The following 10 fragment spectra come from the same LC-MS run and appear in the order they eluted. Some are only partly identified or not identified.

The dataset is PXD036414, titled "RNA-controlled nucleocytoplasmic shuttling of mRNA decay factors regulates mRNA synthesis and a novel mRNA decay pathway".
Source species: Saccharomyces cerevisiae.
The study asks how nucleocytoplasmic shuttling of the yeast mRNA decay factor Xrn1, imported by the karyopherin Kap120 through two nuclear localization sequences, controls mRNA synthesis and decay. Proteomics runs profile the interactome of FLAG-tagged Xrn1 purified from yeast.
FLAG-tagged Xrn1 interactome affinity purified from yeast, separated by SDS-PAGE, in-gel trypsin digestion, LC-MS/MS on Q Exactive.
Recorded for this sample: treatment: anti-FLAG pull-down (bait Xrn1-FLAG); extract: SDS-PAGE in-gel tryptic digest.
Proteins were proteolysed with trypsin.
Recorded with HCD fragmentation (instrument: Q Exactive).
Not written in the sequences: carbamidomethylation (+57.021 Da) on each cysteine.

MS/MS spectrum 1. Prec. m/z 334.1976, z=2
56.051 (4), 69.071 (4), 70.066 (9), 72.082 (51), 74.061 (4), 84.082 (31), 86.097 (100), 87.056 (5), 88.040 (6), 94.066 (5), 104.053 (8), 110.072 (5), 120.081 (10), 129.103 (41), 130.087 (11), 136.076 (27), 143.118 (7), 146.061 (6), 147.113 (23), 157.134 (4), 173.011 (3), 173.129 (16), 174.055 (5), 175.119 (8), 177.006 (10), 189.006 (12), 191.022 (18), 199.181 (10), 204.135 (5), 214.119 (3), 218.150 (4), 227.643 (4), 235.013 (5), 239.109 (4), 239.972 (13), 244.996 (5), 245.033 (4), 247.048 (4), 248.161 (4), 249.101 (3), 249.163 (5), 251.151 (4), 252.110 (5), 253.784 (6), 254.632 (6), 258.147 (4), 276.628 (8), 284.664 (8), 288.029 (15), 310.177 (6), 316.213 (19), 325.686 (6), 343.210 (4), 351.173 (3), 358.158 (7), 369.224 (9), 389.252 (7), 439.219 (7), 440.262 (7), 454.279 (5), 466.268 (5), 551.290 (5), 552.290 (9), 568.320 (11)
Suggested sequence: no reliable match
Neutral mass: 666.381 Da

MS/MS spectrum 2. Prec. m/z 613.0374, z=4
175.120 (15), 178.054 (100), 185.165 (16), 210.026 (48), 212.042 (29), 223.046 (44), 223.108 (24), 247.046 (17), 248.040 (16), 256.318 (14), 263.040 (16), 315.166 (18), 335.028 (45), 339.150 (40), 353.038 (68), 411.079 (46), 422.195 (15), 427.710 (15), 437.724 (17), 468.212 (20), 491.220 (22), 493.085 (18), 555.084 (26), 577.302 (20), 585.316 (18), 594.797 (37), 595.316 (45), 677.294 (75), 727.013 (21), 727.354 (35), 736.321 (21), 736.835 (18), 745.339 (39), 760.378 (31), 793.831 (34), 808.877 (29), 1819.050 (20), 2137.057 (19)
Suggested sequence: no confident match
Neutral mass: 2448.120 Da

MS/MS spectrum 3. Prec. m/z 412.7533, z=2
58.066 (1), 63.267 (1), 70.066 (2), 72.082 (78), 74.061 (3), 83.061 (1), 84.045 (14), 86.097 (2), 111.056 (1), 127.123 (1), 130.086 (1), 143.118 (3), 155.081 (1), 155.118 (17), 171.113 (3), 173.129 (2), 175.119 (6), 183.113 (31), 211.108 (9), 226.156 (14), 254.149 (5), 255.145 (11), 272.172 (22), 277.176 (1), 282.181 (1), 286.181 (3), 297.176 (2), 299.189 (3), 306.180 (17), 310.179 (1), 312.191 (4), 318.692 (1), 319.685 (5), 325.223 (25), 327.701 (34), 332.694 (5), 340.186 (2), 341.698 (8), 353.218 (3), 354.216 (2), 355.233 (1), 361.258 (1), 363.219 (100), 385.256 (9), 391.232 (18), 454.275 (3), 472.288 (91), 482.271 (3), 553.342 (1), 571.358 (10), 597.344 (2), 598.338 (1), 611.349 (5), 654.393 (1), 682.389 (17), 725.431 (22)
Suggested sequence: no peptide assigned
Neutral mass: 823.492 Da

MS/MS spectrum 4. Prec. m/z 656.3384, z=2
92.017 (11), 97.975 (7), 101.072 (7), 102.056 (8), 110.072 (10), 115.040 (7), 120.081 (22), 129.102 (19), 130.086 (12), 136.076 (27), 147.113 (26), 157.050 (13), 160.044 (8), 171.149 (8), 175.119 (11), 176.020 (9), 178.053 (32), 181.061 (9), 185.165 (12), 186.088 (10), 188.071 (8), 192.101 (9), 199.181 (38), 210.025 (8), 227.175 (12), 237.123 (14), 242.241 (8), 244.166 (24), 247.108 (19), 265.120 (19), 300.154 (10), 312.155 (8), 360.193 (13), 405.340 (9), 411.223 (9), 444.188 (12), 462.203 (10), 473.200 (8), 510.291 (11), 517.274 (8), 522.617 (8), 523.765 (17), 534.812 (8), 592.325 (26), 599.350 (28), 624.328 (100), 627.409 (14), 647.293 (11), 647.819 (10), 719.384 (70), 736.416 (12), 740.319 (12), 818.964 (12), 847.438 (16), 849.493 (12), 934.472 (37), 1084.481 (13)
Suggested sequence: YTLSQPNVYAR
Probability correct: 0.85
Not ruled out: none close
Modifications: none; Formula: C59H90N16O18; Mass error: +0.3 ppm; Protein: Oxysterol-binding protein homolog 7 (OSH7, P38755); Neutral mass: 1310.662 Da
Annotated peaks:
92.017 11 n/a
97.975 7 n/a
101.072 7 Q immonium
102.056 8 n/a
110.072 10 n/a
115.040 7 n/a
120.081 22 n/a
129.102 19 n/a
130.086 12 n/a
136.076 27 Y immonium
147.113 26 n/a
157.050 13 n/a
160.044 8 n/a
171.149 8 n/a
175.119 11 y1
176.020 9 n/a
178.053 32 n/a
181.061 9 n/a
185.165 12 n/a
186.088 10 n/a
188.071 8 n/a
192.101 9 n/a
199.181 38 n/a
210.025 8 n/a
227.175 12 n/a
237.123 14 a2
242.241 8 n/a
244.166 24 n/a
247.108 19 b2-H2O
265.120 19 b2
300.154 10 n/a
312.155 8 n/a
360.193 13 y6^2
405.340 9 n/a
411.223 9 n/a
444.188 12 n/a
462.203 10 n/a
473.200 8 n/a
510.291 11 n/a
517.274 8 n/a
522.617 8 n/a
523.765 17 n/a
534.812 8 n/a
592.325 26 n/a
599.350 28 n/a
624.328 100 n/a
627.409 14 n/a
647.293 11 n/a
647.819 10 p-NH3^2
719.384 70 y6
736.416 12 n/a
740.319 12 n/a
818.964 12 n/a
847.438 16 y7
849.493 12 n/a
934.472 37 y8
1084.481 13 n/a

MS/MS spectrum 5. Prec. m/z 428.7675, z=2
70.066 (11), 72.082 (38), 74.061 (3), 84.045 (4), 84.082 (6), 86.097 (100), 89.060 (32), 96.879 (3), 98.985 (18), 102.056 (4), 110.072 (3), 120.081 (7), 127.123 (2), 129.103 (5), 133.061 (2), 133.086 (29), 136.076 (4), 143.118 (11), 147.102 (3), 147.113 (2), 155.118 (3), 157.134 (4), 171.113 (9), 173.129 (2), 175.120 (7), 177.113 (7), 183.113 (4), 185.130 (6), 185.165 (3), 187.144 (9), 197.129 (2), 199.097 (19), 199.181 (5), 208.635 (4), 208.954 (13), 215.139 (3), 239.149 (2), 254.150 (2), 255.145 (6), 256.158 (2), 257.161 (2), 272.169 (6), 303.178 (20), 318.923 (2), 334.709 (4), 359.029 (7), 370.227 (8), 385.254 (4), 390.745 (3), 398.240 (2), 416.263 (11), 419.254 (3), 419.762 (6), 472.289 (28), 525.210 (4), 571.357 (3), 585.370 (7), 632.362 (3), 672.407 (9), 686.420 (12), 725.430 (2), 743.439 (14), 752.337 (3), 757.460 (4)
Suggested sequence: IKETLPR
Probability correct: 0.30
Not ruled out: none close
Neutral mass: 855.520 Da
Annotated peaks:
70.066 11 P immonium
72.082 38 n/a
74.061 3 T immonium
84.045 4 E-H2O immonium
84.082 6 K-NH3 immonium
86.097 100 L/I immonium
89.060 32 n/a
96.879 3 n/a
98.985 18 n/a
102.056 4 E immonium
110.072 3 n/a
120.081 7 n/a
127.123 2 n/a
129.103 5 n/a
133.061 2 n/a
133.086 29 n/a
136.076 4 n/a
143.118 11 n/a
147.102 3 n/a
147.113 2 n/a
155.118 3 n/a
157.134 4 n/a
171.113 9 n/a
173.129 2 n/a
175.120 7 y1
177.113 7 n/a
183.113 4 n/a
185.130 6 n/a
185.165 3 n/a
187.144 9 n/a
197.129 2 n/a
199.097 19 n/a
199.181 5 n/a
208.635 4 n/a
208.954 13 n/a
215.139 3 n/a
239.149 2 n/a
254.150 2 n/a
255.145 6 y2-NH3
256.158 2 n/a
257.161 2 n/a
272.169 6 y2
303.178 20 n/a
318.923 2 n/a
334.709 4 n/a
359.029 7 n/a
370.227 8 n/a
385.254 4 y3
390.745 3 n/a
398.240 2 n/a
416.263 11 n/a
419.254 3 n/a
419.762 6 p-H2O^2
472.289 28 n/a
525.210 4 n/a
571.357 3 n/a
585.370 7 b5
632.362 3 n/a
672.407 9 n/a
686.420 12 n/a
725.430 2 y6-H2O
743.439 14 y6
752.337 3 n/a
757.460 4 n/a

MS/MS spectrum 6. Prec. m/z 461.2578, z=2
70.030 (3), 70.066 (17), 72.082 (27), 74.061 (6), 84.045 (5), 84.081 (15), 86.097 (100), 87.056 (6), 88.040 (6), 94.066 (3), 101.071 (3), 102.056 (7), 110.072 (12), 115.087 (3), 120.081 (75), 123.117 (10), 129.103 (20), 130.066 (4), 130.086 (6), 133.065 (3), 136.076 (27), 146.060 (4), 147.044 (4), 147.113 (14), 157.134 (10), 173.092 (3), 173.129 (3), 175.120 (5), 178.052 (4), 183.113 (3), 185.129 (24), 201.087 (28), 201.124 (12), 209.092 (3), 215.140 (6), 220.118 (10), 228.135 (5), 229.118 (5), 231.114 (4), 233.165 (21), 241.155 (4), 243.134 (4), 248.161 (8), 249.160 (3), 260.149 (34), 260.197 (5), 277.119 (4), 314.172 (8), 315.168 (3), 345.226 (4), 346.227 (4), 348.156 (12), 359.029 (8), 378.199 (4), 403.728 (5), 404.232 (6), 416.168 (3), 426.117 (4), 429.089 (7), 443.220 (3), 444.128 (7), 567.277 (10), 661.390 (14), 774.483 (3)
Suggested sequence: M[Oxidation]ISISNLK
Probability correct: 0.80
Not ruled out: none close
Neutral mass: 920.501 Da
Annotated peaks:
70.030 3 n/a
70.066 17 n/a
72.082 27 n/a
74.061 6 n/a
84.045 5 n/a
84.081 15 K-NH3 immonium
86.097 100 L/I immonium
87.056 6 N immonium
88.040 6 n/a
94.066 3 n/a
101.071 3 n/a
102.056 7 n/a
110.072 12 n/a
115.087 3 n/a
120.081 75 n/a
123.117 10 n/a
129.103 20 y1-H2O
130.066 4 n/a
130.086 6 y1-NH3
133.065 3 n/a
136.076 27 n/a
146.060 4 n/a
147.044 4 n/a
147.113 14 y1
157.134 10 n/a
173.092 3 n/a
173.129 3 n/a
175.120 5 n/a
178.052 4 n/a
183.113 3 n/a
185.129 24 n/a
201.087 28 n/a
201.124 12 n/a
209.092 3 n/a
215.140 6 n/a
220.118 10 n/a
228.135 5 n/a
229.118 5 n/a
231.114 4 n/a
233.165 21 n/a
241.155 4 n/a
243.134 4 n/a
248.161 8 n/a
249.160 3 n/a
260.149 34 n/a
260.197 5 y2
277.119 4 n/a
314.172 8 n/a
315.168 3 int. ISN
345.226 4 n/a
346.227 4 n/a
348.156 12 b3
359.029 8 n/a
378.199 4 n/a
403.728 5 n/a
404.232 6 n/a
416.168 3 n/a
426.117 4 n/a
429.089 7 n/a
443.220 3 n/a
444.128 7 n/a
567.277 10 n/a
661.390 14 y6
774.483 3 n/a

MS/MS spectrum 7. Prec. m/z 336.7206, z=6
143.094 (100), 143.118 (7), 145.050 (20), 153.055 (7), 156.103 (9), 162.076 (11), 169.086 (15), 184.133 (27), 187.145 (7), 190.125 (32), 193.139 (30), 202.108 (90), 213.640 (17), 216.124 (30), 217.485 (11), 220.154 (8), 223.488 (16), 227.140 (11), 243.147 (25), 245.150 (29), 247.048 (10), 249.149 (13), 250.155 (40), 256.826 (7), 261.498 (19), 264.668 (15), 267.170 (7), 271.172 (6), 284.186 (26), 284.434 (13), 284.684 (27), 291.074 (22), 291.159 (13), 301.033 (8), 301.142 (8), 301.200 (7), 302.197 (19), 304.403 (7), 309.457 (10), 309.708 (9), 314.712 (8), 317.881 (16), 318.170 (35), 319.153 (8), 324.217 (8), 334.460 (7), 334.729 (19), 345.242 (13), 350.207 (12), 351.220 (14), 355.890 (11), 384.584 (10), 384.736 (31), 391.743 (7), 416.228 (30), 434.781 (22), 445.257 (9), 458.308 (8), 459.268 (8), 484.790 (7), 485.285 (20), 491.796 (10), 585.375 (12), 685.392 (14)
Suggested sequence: unknown
Neutral mass: 2014.280 Da

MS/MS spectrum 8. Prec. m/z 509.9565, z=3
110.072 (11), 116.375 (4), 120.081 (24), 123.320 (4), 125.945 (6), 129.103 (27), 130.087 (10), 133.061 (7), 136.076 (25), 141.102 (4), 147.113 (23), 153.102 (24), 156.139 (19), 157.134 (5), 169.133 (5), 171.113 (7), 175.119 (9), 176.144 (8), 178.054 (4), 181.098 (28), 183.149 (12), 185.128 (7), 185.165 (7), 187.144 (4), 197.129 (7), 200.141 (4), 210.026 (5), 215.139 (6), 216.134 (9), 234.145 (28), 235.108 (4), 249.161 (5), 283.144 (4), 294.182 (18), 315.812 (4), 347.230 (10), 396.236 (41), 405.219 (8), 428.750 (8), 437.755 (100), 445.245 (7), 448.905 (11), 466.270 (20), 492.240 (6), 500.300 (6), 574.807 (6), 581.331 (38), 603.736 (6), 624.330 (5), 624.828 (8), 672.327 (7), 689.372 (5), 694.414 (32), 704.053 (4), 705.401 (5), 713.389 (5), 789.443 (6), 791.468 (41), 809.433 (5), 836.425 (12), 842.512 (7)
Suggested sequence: no confident match
Neutral mass: 1526.848 Da

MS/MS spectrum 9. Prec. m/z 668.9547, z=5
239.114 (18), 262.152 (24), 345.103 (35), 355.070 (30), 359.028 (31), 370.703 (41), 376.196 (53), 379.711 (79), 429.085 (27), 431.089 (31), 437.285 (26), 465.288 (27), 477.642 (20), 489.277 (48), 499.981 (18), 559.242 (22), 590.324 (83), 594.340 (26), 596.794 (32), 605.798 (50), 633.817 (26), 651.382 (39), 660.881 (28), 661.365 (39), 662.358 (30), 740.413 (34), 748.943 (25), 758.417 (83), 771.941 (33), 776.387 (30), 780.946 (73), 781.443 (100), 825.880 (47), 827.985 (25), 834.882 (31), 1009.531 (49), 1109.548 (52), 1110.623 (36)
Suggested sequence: no confident match
Neutral mass: 3339.737 Da

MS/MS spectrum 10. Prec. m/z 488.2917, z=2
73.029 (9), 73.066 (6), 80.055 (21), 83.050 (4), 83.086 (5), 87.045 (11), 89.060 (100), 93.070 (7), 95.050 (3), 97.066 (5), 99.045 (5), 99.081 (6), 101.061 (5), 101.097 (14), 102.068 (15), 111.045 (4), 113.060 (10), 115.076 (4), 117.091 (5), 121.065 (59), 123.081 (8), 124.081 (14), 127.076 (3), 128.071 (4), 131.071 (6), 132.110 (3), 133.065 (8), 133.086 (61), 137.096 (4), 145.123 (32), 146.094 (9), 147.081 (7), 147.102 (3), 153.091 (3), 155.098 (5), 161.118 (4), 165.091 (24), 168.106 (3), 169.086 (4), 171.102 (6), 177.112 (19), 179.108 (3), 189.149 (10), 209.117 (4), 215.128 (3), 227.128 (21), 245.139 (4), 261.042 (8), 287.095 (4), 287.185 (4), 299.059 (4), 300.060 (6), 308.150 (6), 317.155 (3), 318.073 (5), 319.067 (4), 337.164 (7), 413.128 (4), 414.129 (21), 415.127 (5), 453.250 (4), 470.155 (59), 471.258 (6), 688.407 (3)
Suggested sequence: no peptide assigned
Neutral mass: 974.569 Da